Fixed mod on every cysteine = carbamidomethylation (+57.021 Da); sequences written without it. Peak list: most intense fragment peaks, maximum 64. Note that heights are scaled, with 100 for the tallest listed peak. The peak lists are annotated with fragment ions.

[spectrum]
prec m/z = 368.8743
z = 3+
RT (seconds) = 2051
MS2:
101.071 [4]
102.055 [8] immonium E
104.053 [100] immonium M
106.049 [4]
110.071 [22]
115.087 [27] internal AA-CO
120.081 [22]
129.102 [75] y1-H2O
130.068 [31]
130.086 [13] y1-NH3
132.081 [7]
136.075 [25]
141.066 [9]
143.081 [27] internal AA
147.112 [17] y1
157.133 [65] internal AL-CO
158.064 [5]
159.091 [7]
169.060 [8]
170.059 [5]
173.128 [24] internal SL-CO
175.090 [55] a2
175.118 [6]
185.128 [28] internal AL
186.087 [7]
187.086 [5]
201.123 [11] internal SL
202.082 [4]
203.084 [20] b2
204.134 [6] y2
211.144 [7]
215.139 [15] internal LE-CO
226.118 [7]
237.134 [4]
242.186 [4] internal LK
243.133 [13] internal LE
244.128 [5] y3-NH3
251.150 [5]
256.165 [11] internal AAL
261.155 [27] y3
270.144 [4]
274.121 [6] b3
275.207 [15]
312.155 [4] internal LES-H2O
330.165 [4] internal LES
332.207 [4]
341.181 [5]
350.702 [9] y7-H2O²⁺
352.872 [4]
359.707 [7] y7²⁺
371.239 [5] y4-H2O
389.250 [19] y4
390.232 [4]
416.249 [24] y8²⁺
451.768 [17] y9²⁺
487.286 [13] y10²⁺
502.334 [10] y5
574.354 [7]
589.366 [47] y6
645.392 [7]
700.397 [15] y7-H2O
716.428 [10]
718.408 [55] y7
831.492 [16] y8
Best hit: MAALESLKGGK
Confidence in the match: 99%
Mods: none | Protein: Myomesin-1 (MYOM1, P52179) | Taxon: Homo sapiens | Observed mass: 1103.601 Da | Residues whose order the peaks leave open: none

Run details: The sample was prepared from Homo sapiens. Recorded for this sample: method: strong cation exchange fractionation; extract: strong cation exchange peptide fraction; fraction: SCX fraction X. Digestion of the proteins employed trypsin. The data were collected using HCD fragmentation.